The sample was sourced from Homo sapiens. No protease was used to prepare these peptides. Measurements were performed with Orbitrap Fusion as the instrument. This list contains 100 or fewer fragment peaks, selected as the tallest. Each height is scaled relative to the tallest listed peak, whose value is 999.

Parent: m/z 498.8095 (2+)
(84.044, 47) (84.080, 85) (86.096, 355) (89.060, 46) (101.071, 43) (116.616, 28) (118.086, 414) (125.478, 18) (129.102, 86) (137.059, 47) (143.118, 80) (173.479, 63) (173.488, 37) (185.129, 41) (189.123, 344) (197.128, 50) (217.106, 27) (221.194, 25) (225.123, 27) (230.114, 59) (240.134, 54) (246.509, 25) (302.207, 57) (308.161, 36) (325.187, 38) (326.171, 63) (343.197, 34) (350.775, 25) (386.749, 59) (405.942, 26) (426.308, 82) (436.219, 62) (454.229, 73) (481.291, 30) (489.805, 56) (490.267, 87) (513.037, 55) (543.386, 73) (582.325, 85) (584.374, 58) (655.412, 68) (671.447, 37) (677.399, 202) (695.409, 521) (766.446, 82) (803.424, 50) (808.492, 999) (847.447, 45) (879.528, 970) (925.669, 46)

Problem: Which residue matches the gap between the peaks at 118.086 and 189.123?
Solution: The residue matching the gap of 71.037 is alanine (A), residue mass 71.037.

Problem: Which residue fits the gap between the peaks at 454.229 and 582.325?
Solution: For a gap of 128.096, the match is lysine (K), with residue mass 128.095.

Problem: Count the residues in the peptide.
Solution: Length: 9 residues.

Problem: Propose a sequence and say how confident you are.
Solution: (pyro)-QLTQKLLAV
Probability correct: 99%
Other contenders: none found

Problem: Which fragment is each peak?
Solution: a1 (84.044), imm. K-NH3 (84.080), imm. L/I (86.096), imm. Q (101.071), y1 (118.086), int. LA (185.129), y2 (189.123), a2 (197.128), b2 (225.123), int. TQ (230.114), y3 (302.207), b3-H2O (308.161), int. LTQ-H2O (325.187), b3 (326.171), int. LTQ (343.197), y7++ (386.749), int. KLLA (426.308), b4-H2O (436.219), b4 (454.229), prec-H2O++ (489.805), y5 (543.386), b5 (582.325), y6 (671.447), b6-H2O (677.399), b6 (695.409), b7 (808.492), b8 (879.528)